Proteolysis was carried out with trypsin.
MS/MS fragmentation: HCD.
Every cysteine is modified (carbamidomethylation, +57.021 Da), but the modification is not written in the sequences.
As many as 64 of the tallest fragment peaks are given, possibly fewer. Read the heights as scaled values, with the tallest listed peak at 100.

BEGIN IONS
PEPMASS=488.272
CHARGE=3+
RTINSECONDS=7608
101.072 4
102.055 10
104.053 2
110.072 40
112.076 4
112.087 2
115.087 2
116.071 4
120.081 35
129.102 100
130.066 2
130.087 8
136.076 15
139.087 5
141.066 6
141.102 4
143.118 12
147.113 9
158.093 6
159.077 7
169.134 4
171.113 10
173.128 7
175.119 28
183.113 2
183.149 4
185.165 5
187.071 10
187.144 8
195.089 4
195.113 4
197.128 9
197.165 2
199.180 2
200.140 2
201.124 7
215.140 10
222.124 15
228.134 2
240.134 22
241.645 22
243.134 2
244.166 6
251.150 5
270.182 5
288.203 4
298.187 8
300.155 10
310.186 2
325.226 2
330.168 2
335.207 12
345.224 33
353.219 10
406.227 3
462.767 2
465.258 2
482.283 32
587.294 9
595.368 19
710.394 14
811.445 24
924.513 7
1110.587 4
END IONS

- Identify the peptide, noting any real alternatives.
  (pyro)-QKLGELTDLHGLR [very high]

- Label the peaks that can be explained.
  [(175.12, "y1"), (288.20, "y2"), (345.22, "y3"), (482.28, "y4"), (241.65, "y4(2+)"), (595.37, "y5"), (298.19, "y5(2+)"), (710.39, "y6"), (811.45, "y7"), (406.23, "y7(2+)"), (462.77, "y8(2+)"), (1110.59, "y10"), (240.13, "b2"), (353.22, "b3"), (158.09, "y1-17"), (465.26, "y4-17"), (222.12, "b2-18"), (335.21, "b3-18"), (325.23, "a3"), (143.12, "int LG-28"), (159.08, "int GE-28"), (171.11, "int LG"), (187.07, "int GE"), (187.14, "int LT-28"), (195.09, "int HG"), (197.13, "int LT-18"), (215.14, "int LT"), (243.13, "int EL"), (251.15, "int LH"), (300.16, "int LGE"), (330.17, "int LTD"), (101.07, "immonium Q"), (102.06, "immonium E"), (110.07, "immonium H"), (112.09, "immonium R-17")]

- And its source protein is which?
  Protein unc-13 homolog D (UNC13D, Q70J99), residues 215 to 227.

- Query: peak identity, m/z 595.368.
  The ion at m/z 595.368 is y5, corresponding to the last 5 residues (LHGLR), charge 1+.

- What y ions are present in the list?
  y1, y2, y3, y4, y5, y6, y7, y8 and y10.

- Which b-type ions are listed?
  b2 and b3.